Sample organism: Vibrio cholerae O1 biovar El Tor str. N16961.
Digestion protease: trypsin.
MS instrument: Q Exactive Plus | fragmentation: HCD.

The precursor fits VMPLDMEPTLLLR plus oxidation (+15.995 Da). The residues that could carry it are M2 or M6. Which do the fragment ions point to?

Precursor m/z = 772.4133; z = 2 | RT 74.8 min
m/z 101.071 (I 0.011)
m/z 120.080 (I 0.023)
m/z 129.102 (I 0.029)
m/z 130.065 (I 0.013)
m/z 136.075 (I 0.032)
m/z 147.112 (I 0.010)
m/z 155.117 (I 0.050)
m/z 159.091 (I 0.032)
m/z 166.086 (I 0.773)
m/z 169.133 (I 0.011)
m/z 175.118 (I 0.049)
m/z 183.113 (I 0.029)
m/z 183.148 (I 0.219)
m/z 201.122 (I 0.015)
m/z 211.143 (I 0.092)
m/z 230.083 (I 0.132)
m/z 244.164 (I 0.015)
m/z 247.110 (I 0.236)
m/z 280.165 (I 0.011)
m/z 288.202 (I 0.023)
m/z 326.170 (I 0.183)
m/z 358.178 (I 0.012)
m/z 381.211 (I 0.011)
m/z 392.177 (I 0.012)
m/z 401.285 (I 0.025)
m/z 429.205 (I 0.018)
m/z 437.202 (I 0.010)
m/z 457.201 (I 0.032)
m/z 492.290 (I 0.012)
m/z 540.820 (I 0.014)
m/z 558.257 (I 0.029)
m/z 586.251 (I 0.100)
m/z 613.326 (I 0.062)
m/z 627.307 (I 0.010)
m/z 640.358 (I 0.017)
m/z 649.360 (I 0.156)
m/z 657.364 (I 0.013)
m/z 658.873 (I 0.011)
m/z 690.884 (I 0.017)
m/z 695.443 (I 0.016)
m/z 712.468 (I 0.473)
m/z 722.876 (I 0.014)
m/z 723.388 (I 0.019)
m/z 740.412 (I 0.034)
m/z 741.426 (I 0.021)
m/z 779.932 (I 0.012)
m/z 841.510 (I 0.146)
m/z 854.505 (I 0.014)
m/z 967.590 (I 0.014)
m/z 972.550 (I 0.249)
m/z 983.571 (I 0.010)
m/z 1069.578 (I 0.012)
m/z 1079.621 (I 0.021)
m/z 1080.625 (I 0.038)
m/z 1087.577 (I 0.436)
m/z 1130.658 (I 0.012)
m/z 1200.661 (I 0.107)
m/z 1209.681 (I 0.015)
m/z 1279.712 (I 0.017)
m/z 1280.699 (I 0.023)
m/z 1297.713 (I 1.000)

The site turns out to be M2: VM[Oxidation]PLDMEPTLLLR. ion(s): y8 at 972.550, y9 at 1087.577 and y11 at 1297.713 | fits: M2 | does not fit: M6.

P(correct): 99%
Peak labels:
| m/z | ion |
|---|---|
| 175.118 | y1 |
| 183.113 | b2-CH4SO |
| 183.148 | int(PL-CO) |
| 211.143 | int(PL) |
| 247.110 | b2 |
| 280.165 | b3-CH4SO |
| 288.202 | y2 |
| 326.170 | int(PLD) |
| 358.178 | int(M[Oxidation]PL) |
| 401.285 | y3 |
| 586.251 | int(PLDME) |
| 640.358 | y11-H2O^2 |
| 649.360 | y11^2 |
| 695.443 | y6-NH3 |
| 712.468 | y6 |
| 722.876 | y12^2 |
| 740.412 | parent-CH4SO^2 |
| 841.510 | y7 |
| 972.550 | y8 |
| 1087.577 | y9 |
| 1200.661 | y10 |
| 1279.712 | y11-H2O |
| 1297.713 | y11 |